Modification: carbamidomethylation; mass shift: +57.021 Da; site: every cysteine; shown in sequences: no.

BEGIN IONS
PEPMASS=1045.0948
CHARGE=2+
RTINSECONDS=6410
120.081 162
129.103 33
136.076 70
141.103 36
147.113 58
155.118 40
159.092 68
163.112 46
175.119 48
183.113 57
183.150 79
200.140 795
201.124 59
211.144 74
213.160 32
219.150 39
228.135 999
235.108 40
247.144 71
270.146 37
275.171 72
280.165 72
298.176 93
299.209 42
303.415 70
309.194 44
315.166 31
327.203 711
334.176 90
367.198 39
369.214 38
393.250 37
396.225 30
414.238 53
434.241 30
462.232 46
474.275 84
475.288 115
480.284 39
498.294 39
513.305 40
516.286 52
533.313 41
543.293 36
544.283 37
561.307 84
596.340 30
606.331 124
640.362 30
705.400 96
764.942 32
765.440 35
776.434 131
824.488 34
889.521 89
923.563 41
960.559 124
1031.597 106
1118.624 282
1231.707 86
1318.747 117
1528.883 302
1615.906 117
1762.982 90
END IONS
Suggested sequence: NIVFSPLSISAALAVMSLGAK (99%)
Elemental formula: C95H161N23O27S; Precursor mass error: +4.7 ppm; Intensity explained: 85%; Cleavages seen: 16 of 20; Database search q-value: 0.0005; From protein: Serine protease inhibitor A3N (Serpina3n, Q91WP6); Location: 70-90; Protein's organism: Mus musculus; Order not shown by the fragments: N1-I2, P6-L7, S17-L18, G19-A20
Peak assignments: 120.08 [immonium F]; 129.10 [y1-H2O]; 147.11 [y1]; 183.15 [internal PL-CO]; 200.14 [a2]; 201.12 [y2-NH3]; 211.14 [internal PL]; 213.16 [internal IV]; 219.15 [internal VF-CO]; 228.14 [b2]; 235.11 [internal FS]; 247.14 [internal VF]; 275.17 [y3]; 280.17 [internal SPL-H2O]; 298.18 [internal SPL]; 299.21 [a3]; 309.19 [b3-H2O]; 327.20 [b3]; 334.18 [internal VFS]; 474.28 [b4]; 475.29 [y5]; 498.29 [internal PLSIS]; 533.31 [a5]; 543.29 [b5-H2O]; 544.28 [b5-NH3]; 561.31 [b5]; 606.33 [y6]; 705.40 [y7]; 764.94 [y16++]; 765.44 [y16++ iso1]; 776.43 [y8]; 889.52 [y9]; 960.56 [y10]; 1031.60 [y11]; 1118.62 [y12]; 1231.71 [y13]; 1318.75 [y14]; 1528.88 [y16]; 1615.91 [y17]; 1762.98 [y18]

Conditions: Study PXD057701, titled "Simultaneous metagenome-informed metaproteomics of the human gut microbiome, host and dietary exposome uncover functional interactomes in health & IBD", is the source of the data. The study's record names Homo sapiens and Mus musculus. Protease for the digest: trypsin. The method of fragmentation was HCD.